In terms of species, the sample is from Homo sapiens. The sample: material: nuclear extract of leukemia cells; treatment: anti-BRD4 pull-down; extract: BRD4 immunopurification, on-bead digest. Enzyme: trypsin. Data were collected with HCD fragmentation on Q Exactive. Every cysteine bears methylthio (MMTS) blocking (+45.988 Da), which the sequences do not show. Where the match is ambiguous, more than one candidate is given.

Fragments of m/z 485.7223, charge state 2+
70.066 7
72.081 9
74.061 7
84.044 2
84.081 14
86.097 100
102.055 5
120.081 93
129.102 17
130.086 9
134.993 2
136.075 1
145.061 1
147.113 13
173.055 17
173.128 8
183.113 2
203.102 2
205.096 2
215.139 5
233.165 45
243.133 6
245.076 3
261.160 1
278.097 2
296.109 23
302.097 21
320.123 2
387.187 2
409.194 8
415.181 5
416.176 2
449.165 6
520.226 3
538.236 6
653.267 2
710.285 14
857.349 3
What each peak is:
y1 +K: 147.113
y2 +C: 296.109
y3 +L: 409.194
y4 +E: 538.236
y5 +D: 653.267
y6 +G: 710.285
y7 +F: 857.349
b2 +LF: 261.160
y1-H2O: 129.102
y1-NH3: 130.086
y2-H2O: 278.097
y4-H2O: 520.226
a2: 233.165
internal GD-CO: 145.061
internal GD: 173.055
internal FG: 205.096
internal EL-CO: 215.139
internal EL: 243.133
internal DE: 245.076
internal GDE: 302.097
internal FGD: 320.123
internal GDEL: 415.181
internal FGDE: 449.165
imm E-H2O: 84.044
imm K-NH3: 84.081
imm L/I: 86.097
imm E: 102.055
imm F: 120.081
First choice: LFGDELCK
Match probability: 99%
Monoisotopic mass: 969.4300 Da; Mass error: +0.1 ppm; Matched intensity: 91%; Bond coverage: 7 of 7; Order taken from the database: none